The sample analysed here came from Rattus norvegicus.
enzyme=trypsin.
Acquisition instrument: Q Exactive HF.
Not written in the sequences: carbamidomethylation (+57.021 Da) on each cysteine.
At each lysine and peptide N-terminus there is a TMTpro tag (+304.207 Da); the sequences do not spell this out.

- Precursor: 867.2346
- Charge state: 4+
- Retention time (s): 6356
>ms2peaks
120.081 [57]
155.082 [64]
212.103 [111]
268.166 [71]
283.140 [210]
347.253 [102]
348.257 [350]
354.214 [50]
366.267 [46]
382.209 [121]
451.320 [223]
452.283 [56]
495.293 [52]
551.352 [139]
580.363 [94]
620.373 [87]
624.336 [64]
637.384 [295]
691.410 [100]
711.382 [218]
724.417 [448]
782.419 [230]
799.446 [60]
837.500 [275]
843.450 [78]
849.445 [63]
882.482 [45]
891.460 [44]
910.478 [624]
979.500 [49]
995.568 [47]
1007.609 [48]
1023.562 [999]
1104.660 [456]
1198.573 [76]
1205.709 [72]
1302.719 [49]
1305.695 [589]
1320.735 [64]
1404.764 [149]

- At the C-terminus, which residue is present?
  K, lysine.

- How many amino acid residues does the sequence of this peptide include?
  It has 27 residues.

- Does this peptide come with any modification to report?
  No modification to report.

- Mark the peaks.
  y1+ (451.320), y2+ (580.363), y3+ (637.384), y4+ (724.417), y5+ (837.500), y7+ (1007.609), y8+ (1104.660), y9+ (1205.709), y10+ (1320.735), b1+ (452.283), b2+ (551.352), b3+ (711.382), b4+ (782.419), b5+ (910.478), b6+ (1023.562), b9+ (1305.695), b10+ (1404.764), y10-H2O+ (1302.719), a5+ (882.482), a6+ (995.568), int PG (155.082), int PN (212.103), int PGI (268.166), int PNA (283.140), int PNAV (382.209), int PNAVL (495.293), int PNAVLE (624.336), imm(F) (120.081)

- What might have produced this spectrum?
  FVCAQLPNAVLESISVIDTPGILSGEK - 99%

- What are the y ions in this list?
  y1, y2, y3, y4, y5, y7, y8, y9 and y10.

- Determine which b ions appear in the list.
  b1, b2, b3, b4, b5, b6, b9 and b10.

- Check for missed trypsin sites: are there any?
  None.

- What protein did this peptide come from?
  EH domain-containing protein 3 (Ehd3, Q8R491), residues 136 to 162.